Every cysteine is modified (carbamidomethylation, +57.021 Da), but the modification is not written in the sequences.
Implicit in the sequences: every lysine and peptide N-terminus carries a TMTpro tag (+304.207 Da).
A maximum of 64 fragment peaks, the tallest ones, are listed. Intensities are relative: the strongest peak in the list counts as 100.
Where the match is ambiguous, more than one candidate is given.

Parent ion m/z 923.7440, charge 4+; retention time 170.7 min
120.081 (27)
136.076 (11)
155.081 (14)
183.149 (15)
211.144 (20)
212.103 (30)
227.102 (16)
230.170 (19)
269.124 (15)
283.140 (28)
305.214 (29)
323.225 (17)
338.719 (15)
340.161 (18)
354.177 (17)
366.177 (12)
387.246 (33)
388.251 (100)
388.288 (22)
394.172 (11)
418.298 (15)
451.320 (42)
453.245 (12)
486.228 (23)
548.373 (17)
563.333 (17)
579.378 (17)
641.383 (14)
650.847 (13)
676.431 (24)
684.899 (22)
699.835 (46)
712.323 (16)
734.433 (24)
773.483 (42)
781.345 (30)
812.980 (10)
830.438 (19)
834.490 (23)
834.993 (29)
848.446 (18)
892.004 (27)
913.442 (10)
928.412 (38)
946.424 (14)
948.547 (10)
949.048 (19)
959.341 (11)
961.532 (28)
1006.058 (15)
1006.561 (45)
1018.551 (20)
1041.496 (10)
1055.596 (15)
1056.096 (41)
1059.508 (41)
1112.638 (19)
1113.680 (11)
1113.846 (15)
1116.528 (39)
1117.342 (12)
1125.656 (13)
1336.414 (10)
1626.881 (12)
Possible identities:
1. T[Phospho]PESFLGPNAALVDLDSLVSRPGPTPPGAK (confidence 0.99)
Calculated mass: 3690.9519 Da | Error: -1.4 ppm | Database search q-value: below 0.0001 | Protein match: Epsin-1 (EPN1, Q9Y6I3) | Precursor neutral mass: 3690.947 Da
Annotation: 120.081: immonium F, 155.081: internal GP, 212.103: internal PN, 227.102: internal PE, 269.124: internal GPN, 283.140: internal PNA, 305.214: cleaved tag, 338.719: y4^2, 340.161: internal GPNA, 354.177: internal PNAA, 387.246: y5^2, 451.320: y1, 486.228: b1, 563.333: y9^2, 579.378: y3, 641.383: y10^2, 676.431: y4, 684.899: y11^2, 712.323: b3, 734.433: y12^2, 773.483: y5, 781.345: b4-18, 834.490: y14^2, 834.993: y14^2 iso1, 848.446: b5-98, 892.004: y15^2, 928.412: b5-18, 946.424: b5, 948.547: y16^2, 949.048: y16^2 iso1, 961.532: b6-98, 1006.058: y17^2, 1018.551: b7-98, 1041.496: b6-18, 1055.596: y18^2, 1059.508: b6, 1116.528: b7, 1125.656: y9

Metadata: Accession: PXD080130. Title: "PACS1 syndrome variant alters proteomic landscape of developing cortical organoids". This one is from Homo sapiens. The protease used was trypsin. Spectra were acquired by HCD fragmentation; the instrument was Orbitrap Fusion Lumos.